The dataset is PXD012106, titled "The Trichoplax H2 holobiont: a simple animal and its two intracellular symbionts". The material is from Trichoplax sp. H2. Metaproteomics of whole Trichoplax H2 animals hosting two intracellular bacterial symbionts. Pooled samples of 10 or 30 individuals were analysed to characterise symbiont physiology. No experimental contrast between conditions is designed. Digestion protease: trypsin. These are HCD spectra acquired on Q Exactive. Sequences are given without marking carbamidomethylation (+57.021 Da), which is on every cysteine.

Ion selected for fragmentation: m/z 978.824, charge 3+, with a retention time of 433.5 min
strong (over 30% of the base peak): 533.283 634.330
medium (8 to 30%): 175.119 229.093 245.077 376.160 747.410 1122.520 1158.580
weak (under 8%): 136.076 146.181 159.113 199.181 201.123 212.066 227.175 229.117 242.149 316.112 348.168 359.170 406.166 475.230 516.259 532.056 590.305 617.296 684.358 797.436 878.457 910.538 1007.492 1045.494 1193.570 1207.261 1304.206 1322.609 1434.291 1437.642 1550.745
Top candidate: NNFVLDDVQLLILDEADEMLTPNFR
Certainty: firm
Cleavages seen: 15 of 24 | Neutral mass: 2933.450 Da | Order not shown by the fragments: L5-Q9, P22-F24
What each peak is: {"175.119": "y(1)", "533.283": "y(4)", "634.330": "y(5)", "747.410": "y(6)", "878.457": "y(7)", "1007.492": "y(8)", "1122.520": "y(9)", "1193.570": "y(10)", "1322.609": "y(11)", "1437.642": "y(12)", "229.093": "b(2)", "376.160": "b(3)", "475.230": "b(4)", "1045.494": "b(9)", "1158.580": "b(10)", "516.259": "y(4)-NH3", "617.296": "y(5)-NH3", "212.066": "b(2)-NH3", "348.168": "a(3)", "199.181": "LL-CO internal", "201.123": "LD-CO internal", "227.175": "LL internal", "229.117": "LD internal", "242.149": "QL internal", "245.077": "DE internal", "316.112": "DEA internal", "359.170": "PNF internal"}